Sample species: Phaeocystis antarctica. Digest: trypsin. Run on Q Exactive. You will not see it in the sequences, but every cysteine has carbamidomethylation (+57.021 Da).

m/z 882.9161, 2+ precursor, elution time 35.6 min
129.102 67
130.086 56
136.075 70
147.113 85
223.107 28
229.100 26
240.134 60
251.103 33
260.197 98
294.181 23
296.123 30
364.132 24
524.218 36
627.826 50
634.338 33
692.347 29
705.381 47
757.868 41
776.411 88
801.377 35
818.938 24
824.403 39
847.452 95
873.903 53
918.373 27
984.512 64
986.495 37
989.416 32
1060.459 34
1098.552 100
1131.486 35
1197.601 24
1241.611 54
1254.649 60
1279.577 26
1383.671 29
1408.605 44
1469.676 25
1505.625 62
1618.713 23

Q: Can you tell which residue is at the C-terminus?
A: Lysine, K.

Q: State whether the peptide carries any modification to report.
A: No.

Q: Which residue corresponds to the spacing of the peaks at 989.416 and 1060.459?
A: gap=71.043; residue=alanine (A); residue mass=71.037

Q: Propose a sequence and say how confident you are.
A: {"YSMEGVNHAAATSGEIK": "very high, 99%"}

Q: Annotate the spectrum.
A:
y(11)+ 1098.552
y(2)+ 260.197
y(9)+ 847.452
y(8)+ 776.411
y(1)+ 147.113
immonium Y 136.075
y(1)-H2O+ 129.102
y(10)+ 984.512
b(15)+ 1505.625
y(13)+ 1254.649
y(1)-NH3+ 130.086
prec-H2O++ 873.903
y(13)++ 627.826
y(7)+ 705.381
y(15)++ 757.868
y(16)++ 801.377
b(11)+ 1131.486
b(10)+ 1060.459
b(2)+ 251.103
y(6)+ 634.338
b(9)+ 989.416
y(14)++ 692.347
y(14)+ 1383.671
a(2)+ 223.107
b(8)+ 918.373
b(3)-H2O+ 364.132
b(16)+ 1618.713

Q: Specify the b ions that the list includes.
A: b2, b8, b9, b10, b11, b15 and b16.

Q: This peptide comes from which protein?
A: Ribulose bisphosphate carboxylase large chain (rbcL, G9FID8), residues 224 to 240.